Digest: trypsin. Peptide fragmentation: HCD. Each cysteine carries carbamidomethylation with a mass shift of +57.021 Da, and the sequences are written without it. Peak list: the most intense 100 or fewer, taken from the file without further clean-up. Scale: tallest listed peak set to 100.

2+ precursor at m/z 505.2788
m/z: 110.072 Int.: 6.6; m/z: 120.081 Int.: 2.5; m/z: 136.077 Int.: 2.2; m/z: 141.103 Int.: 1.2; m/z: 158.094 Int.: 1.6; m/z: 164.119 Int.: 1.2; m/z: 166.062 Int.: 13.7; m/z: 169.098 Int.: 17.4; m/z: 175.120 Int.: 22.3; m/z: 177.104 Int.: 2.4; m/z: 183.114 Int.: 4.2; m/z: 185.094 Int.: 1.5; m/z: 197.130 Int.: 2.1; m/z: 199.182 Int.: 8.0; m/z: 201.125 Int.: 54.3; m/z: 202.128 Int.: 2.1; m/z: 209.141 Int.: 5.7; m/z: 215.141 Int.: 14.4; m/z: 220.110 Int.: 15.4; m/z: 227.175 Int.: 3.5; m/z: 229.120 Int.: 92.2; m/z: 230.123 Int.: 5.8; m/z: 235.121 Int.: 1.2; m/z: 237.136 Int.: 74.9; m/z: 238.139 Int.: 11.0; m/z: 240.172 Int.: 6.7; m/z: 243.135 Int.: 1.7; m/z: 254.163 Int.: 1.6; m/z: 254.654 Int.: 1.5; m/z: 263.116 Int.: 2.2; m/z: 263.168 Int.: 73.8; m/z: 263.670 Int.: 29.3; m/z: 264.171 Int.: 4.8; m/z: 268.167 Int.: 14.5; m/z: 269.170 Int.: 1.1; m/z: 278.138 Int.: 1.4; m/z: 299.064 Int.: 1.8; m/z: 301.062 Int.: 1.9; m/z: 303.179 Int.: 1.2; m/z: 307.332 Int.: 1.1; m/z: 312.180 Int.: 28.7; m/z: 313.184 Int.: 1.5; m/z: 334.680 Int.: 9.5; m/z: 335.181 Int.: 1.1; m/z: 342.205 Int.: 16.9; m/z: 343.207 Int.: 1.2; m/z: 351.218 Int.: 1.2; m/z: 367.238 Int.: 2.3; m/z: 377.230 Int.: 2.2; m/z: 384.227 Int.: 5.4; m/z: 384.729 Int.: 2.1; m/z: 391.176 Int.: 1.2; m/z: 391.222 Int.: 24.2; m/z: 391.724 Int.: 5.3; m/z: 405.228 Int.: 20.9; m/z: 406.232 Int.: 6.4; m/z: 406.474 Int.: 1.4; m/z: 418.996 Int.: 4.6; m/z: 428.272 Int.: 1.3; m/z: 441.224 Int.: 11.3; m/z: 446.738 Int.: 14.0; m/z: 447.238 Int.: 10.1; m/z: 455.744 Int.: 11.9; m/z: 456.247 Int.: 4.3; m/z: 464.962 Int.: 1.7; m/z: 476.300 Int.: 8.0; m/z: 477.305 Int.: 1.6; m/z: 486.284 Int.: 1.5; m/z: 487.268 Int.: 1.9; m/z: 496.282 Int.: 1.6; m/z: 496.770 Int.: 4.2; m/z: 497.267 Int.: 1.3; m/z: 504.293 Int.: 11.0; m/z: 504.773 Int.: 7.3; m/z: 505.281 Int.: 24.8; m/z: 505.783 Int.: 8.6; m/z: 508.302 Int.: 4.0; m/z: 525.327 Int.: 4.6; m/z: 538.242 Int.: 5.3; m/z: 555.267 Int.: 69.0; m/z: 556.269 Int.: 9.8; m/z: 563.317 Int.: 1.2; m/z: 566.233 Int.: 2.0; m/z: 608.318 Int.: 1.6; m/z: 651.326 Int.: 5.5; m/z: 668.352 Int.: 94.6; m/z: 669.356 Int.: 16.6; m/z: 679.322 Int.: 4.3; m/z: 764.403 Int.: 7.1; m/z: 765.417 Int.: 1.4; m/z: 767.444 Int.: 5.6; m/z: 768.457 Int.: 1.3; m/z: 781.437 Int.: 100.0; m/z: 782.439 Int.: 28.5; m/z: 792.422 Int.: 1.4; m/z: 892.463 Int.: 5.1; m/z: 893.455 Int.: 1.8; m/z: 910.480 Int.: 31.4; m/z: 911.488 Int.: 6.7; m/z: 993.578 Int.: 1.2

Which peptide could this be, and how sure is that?
1. VEILNEHR - 0.99

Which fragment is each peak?
y1 (175.120) | y2 (312.180) | y3 (441.224) | y4 (555.267) | y4 2+ (278.138) | y5 (668.352) | y5 2+ (334.680) | y6 (781.437) | y6 2+ (391.222) | y7 (910.480) | y7 2+ (455.744) | b2 (229.120) | b3 (342.205) | y1-NH3 (158.094) | y4-NH3 (538.242) | y5-NH3 (651.326) | y7-H2O (892.463) | y7-NH3 (893.455) | y7-H2O 2+ (446.738) | a2 (201.125) | precursor-NH3 2+ (496.770) | precursor 2+ (505.281) | int. IL-CO (199.182) | int. EI-CO (215.141) | int. IL (227.175) | int. EI (243.135) | immonium H (110.072) | a2 iso1 (202.128) | b2 iso1 (230.123) | y2 iso1 (313.184) | y5 2+ iso1 (335.181) | b3 iso1 (343.207) | y6 2+ iso1 (391.724) | y7-H2O 2+ iso1 (447.238) | y7 2+ iso1 (456.247) | precursor-NH3 2+ iso1 (497.267) | precursor 2+ iso1 (505.783) | y4 iso1 (556.269) | y5 iso1 (669.356) | y6 iso1 (782.439) | y7 iso1 (911.488)